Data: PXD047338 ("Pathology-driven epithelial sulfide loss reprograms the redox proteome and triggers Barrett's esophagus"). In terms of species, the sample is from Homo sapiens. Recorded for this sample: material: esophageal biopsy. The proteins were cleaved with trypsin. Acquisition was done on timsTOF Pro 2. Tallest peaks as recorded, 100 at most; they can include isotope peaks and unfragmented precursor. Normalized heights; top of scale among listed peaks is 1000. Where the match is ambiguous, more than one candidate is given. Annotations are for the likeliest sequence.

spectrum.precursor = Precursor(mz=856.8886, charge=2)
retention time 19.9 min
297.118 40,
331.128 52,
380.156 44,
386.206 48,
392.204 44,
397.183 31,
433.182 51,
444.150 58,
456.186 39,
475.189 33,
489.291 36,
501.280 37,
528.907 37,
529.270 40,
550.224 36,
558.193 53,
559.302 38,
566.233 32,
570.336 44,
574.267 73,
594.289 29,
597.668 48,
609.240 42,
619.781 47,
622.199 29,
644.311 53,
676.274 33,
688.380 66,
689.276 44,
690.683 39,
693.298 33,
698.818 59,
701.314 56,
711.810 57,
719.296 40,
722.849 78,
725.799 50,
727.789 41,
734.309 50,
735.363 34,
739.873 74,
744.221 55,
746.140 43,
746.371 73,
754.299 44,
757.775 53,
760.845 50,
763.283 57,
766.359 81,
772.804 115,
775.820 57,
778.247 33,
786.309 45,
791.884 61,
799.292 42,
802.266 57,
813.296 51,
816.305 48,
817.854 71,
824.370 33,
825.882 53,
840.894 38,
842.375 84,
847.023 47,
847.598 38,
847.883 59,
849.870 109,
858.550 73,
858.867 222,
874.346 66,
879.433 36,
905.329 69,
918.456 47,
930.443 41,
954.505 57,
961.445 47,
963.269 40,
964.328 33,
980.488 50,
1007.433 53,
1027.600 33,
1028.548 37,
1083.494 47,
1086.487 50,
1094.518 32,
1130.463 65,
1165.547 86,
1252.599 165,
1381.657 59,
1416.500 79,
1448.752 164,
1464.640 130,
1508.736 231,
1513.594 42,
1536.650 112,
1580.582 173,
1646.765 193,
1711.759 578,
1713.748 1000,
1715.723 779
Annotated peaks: 766.359 [y7], 879.433 [y8 +L], 980.488 [y9 +T], 1094.518 [y10 +N], 1165.547 [y11 +A], 1252.599 [y12 +S], 1508.736 [y15 +QGA], 397.183 [b5-64], 444.150 [b5-17], 847.883 [prec-18^2]
Likeliest peptide: GM(ox)QGASANTLNSETSTK - fairly confident
Modified residues: oxidation on M2; Theoretical neutral mass: 1711.7683 Da; Precursor mass error: -3.3 ppm; Explained intensity: 10%; Backbone bonds with an ion: 7 of 16; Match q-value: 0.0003; Protein match: Caspase-10 (CASP10, Q92851); Precursor neutral mass: 1711.763 Da; Order not shown by the fragments: G1-M2, Q3-A5, N11-K17